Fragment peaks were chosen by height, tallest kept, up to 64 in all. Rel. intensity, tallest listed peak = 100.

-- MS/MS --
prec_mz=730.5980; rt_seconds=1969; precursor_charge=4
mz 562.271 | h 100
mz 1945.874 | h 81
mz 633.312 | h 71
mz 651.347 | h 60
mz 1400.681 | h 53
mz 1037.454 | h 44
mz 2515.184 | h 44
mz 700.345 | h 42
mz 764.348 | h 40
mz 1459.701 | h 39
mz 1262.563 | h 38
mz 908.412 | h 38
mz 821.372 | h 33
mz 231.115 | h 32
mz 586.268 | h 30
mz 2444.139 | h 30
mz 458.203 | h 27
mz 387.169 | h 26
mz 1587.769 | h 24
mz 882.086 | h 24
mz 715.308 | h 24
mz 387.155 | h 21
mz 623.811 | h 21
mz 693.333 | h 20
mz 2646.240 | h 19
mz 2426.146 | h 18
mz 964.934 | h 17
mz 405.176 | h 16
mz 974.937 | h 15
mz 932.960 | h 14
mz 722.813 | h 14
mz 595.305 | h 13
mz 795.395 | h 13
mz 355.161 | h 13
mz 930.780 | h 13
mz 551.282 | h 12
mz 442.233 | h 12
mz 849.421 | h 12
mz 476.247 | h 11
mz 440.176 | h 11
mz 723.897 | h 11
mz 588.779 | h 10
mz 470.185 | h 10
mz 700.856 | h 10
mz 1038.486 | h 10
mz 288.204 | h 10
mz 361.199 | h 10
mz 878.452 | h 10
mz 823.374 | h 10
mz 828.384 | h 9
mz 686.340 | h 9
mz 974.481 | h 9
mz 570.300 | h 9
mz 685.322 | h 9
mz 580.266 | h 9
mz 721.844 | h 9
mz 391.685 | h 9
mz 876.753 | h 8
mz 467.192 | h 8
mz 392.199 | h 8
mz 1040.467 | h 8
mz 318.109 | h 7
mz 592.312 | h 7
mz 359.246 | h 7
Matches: {"EFQAQELKPEDKVDPQESGMASNWR": 0.99}
Share of listed intensity explained: 57%; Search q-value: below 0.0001; Protein match: Uncharacterized protein (CCNA_02565, A0A0H3CAU9); Organism: Caulobacter vibrioides; Neutral mass: 2918.363 Da
Assigned peaks: 361.199 y2 | 562.271 y4 | 633.312 y5 | 764.348 y6 | 821.372 y7 | 908.412 y8 | 1037.454 y9 | 1262.563 y11 | 1945.874 y17 | 2444.139 y21 | 2515.184 y22 | 930.780 y24(3+) | 405.176 b3 | 974.481 b8 | 700.345 b18(3+) | 964.934 y17-NH3(2+) | 2426.146 y21-H2O | 387.169 b3-H2O | 458.203 b4-H2O | 586.268 b5-H2O | 715.308 b6-H2O | 828.384 b7-H2O | 932.960 b16-H2O(2+) | 355.161 PQE internal | 442.233 AQEL internal

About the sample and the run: Biological source: Caulobacter vibrioides NA1000. Conditions of this sample: strain: NA1000; material: whole cells. The peptides result from digestion with trypsin. Instrument of acquisition: timsTOF Pro.